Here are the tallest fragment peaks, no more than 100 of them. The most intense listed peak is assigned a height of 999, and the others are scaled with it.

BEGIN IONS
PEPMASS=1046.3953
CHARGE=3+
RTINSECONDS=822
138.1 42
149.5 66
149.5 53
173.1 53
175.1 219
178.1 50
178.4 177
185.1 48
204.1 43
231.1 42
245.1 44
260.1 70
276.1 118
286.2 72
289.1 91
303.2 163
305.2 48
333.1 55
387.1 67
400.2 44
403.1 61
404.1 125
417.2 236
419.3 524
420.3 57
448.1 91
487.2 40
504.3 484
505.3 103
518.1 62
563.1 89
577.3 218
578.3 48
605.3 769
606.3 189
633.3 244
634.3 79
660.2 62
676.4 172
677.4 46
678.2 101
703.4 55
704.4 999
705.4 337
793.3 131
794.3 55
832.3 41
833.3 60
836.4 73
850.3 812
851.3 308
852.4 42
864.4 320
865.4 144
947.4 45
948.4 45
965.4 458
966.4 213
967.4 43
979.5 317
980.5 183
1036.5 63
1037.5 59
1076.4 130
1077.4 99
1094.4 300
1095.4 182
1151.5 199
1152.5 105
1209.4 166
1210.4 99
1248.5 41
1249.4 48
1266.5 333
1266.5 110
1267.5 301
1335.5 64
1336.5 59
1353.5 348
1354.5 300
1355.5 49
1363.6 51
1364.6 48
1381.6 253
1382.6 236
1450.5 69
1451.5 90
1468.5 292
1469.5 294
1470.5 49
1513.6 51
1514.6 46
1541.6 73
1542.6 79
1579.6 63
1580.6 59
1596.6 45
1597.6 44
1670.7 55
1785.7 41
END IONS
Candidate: (+304.21)-Y(+79.97)FGFDDLS(+79.97)ESEDDDDDDC(+57.02)QVER at M+2 (confidence 20%); alternatively (+304.21)-YFGFDDLS(+79.97)ES(+79.97)EDDDDDDC(+57.02)QVER at M+2 (confidence 10%)
Measured neutral mass: 3136.164 Da (M+2 peak)
Fragment ions for the leading candidate: y1 (175.1); y2-18 (286.2); y3 (403.1); y6^2 (404.1); y15^2 (947.4); y8 (1036.5); y9 (1151.5); y9+i (1152.5); y10-18 (1248.5); y10-17 (1249.4); y10 (1266.5); y11-18 (1363.6); y11-18+i (1364.6); y11 (1381.6); y11+i (1382.6); y13-18 (1579.6); y13-18+i (1580.6)

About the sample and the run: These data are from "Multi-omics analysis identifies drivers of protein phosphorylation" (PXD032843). The origin of the sample is Mus musculus. Conditions of this sample: strain: Collaborative Cross strains (mixed in multiplex); material: kidney; treatment: fasted 6 hours; extract: Fe-NTA phosphopeptide enrichment; multiplexed samples: male and female mice of 58 Collaborative Cross strains plus pooled reference. Protease: trypsin. Dissociation method: HCD. Expect fragment mass errors of up to 0.5 m/z.